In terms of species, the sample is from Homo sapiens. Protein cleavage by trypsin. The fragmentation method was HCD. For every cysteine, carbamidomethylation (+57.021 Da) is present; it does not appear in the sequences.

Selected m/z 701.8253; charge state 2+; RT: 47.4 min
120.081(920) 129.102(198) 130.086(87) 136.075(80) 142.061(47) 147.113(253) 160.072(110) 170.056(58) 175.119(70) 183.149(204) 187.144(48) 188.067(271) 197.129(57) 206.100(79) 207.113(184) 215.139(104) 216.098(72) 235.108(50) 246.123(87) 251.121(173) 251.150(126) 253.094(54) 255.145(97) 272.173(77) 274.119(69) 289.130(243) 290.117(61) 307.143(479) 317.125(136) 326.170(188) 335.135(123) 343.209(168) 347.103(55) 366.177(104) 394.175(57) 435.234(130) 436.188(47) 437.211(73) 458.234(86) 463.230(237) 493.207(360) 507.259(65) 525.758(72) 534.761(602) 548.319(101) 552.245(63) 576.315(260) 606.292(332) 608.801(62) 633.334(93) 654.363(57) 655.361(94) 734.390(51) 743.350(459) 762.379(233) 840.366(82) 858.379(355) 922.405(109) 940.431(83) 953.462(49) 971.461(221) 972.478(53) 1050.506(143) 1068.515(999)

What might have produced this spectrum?
- (+43.01)-GSFPLDHLGECK | 99%

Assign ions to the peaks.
{"y(1)": 147.113, "y(2)": 307.143, "y(3)": 436.188, "y(4)": 493.207, "y(5)": 606.292, "y(6)": 743.350, "y(7)": 858.379, "y(8)": 971.461, "y(9)": 1068.515, "y(9)(2+)": 534.761, "b(2)": 188.067, "b(3)": 335.135, "y(1)-H2O": 129.102, "y(1)-NH3": 130.086, "y(2)-NH3": 290.117, "y(7)-H2O": 840.366, "y(9)-H2O": 1050.506, "y(9)-H2O(2+)": 525.758, "b(2)-H2O": 170.056, "b(3)-H2O": 317.125, "a(2)": 160.072, "int. SF-CO": 207.113, "int. SF": 235.108, "int. HL": 251.150, "int. DH": 253.094, "int. PLD": 326.170, "int. GEC": 347.103, "int. LDH": 366.177, "int. HLGE": 437.211, "int. PLDH": 463.230, "int. PLDHL": 576.315, "int. PLDHLG": 633.334, "F immonium": 120.081}